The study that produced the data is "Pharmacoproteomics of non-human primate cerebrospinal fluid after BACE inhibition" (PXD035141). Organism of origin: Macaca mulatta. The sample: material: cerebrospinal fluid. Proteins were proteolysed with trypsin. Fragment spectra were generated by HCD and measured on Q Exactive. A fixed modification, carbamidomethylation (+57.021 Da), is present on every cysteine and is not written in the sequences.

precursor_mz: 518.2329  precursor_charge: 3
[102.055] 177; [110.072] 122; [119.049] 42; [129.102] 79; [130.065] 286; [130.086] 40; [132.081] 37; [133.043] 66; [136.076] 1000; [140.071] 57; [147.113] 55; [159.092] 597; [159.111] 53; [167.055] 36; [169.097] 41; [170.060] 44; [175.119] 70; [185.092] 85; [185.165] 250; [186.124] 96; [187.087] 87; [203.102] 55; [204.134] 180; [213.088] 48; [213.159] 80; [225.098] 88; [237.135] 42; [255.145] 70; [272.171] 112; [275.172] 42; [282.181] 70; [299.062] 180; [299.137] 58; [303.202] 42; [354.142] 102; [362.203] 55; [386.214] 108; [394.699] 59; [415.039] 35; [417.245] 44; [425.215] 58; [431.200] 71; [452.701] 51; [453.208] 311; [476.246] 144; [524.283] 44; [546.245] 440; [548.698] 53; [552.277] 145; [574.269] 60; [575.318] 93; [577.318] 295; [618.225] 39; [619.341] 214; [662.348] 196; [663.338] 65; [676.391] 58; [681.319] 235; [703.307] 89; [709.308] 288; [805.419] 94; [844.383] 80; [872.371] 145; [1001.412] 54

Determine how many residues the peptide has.
12 amino acid residues.

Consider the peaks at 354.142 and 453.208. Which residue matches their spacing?
The gap is 99.066, which matches valine (V), residue mass 99.068.

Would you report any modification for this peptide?
Modifications to report: none.

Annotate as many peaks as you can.
y1 +R	175.119
y2 +P	272.171
y3 +N	386.214
y4 +C	546.245
y5 +Y	709.308
y6 +Y	872.371
y7 +E	1001.412
b2 +HS	225.098
b3 +E	354.142
b4 +V	453.208
b5 +V	552.277
b6 +E	681.319
b7 +Y	844.383
y2-NH3	255.145
a4	425.215
a5	524.283
imm E	102.055
imm H	110.072
imm C(cam)	133.043
imm Y	136.076

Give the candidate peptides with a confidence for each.
1) HSEVVEYYCNPR [99%]

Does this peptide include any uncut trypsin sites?
No missed sites.

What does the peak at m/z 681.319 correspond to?
The annotation at m/z 681.319 is b6, which stands for the first 6 residues (HSEVVE), charge 1+.